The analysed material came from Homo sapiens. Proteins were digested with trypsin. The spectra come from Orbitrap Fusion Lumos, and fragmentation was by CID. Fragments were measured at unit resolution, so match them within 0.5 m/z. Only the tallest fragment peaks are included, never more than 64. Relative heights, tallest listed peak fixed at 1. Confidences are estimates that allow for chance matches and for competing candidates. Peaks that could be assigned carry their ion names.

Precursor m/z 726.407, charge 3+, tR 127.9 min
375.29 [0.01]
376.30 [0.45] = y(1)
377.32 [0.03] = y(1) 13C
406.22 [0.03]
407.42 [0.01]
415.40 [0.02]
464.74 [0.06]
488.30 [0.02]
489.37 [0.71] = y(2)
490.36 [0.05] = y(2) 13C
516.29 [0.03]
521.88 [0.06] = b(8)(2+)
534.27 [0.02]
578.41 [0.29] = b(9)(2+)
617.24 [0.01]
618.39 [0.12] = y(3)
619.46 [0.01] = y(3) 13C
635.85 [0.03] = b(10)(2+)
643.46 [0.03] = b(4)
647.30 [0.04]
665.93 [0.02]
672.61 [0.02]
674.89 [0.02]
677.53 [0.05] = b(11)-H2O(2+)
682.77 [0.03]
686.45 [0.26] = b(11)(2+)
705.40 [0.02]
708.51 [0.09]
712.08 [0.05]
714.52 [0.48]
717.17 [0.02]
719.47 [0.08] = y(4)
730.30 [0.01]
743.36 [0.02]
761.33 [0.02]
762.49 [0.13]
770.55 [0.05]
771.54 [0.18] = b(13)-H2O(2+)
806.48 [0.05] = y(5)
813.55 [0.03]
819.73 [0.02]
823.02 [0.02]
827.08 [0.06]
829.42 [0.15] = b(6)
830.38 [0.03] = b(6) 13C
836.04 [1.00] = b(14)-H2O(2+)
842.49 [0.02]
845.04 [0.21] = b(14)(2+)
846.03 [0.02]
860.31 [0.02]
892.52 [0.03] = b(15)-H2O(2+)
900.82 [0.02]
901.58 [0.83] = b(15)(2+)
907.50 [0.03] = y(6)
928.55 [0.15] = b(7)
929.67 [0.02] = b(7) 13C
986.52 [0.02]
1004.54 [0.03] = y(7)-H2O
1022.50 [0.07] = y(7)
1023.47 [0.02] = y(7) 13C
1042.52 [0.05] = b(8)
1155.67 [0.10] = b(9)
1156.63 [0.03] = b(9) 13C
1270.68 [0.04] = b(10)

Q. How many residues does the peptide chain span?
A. The peptide has 16 residues.

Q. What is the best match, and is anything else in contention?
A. [+229.1629]-DLNASVVNIDTSTEIK[+229.1629]
Confidence: confident, 99%
Not ruled out: nothing close